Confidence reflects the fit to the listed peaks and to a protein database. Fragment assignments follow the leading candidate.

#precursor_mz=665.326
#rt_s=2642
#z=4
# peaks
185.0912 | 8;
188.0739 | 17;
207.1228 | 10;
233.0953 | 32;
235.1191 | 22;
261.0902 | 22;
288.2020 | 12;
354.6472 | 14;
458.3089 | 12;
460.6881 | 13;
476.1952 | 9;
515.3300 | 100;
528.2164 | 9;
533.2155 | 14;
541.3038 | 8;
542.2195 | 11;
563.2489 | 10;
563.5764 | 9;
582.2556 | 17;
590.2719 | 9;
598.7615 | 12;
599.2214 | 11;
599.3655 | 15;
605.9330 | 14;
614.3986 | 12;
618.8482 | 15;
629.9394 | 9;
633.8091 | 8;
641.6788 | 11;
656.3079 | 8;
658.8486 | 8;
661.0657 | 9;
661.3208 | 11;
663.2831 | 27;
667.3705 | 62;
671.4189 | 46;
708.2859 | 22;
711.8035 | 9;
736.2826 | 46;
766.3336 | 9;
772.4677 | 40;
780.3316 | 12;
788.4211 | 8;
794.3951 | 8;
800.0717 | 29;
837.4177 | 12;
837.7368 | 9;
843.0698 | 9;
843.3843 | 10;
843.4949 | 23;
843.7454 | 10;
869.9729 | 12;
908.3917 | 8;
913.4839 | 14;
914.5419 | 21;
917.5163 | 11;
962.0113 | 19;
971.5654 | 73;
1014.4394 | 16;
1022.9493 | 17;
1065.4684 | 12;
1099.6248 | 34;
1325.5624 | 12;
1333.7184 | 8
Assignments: 185.0912 PS internal, 207.1228 HP-CO internal, 233.0953 a2, 235.1191 HP internal, 261.0902 b2, 288.2020 y2, 458.3089 y4, 460.6881 b8++, 515.3300 y5, 533.2155 b9-H2O++, 541.3038 y12-H2O++, 542.2195 b9++, 563.2489 b14+++, 582.2556 b15+++, 598.7615 b10++, 599.2214 b5, 605.9330 b16+++, 614.3986 y6, 618.8482 y13++, 641.6788 y19+++, 658.8486 y14-NH3++, 661.0657 precursor-NH3++++, 661.3208 precursor-NH3++++ isotope, 663.2831 b11++, 667.3705 y14++, 671.4189 y7, 708.2859 a6, 711.8035 b12++, 736.2826 b6, 772.4677 y8, 780.3316 b13++, 800.0717 y23+++, 843.4949 y9, 869.9729 y17++, 908.3917 b16++, 913.4839 y18++, 914.5419 y10, 962.0113 y19++, 971.5654 y11, 1014.4394 b19-NH3++, 1022.9493 b19++, 1099.6248 y12, 1325.5624 b11, 1333.7184 y14
Top hit: MESHNHPSYIEPHQGAATGVGGILR
Estimated confidence: 99%
Mods: none; Formula: C114H176N36O36S; Calculated mass: 2657.2769 Da; Intensity explained: 82%; Cleavages seen: 19 of 24; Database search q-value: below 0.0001; Taxon: Paracoccus denitrificans; Residues whose order the peaks leave open: M1-E2, S3-N5, G22-I23, L24-R25

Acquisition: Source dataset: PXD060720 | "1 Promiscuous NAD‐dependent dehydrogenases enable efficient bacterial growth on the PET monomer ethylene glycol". Material from Paracoccus denitrificans SD1 was analysed. Conditions of this sample: material: cells. Enzyme: trypsin. Recorded with HCD fragmentation (instrument: Orbitrap Exploris 480).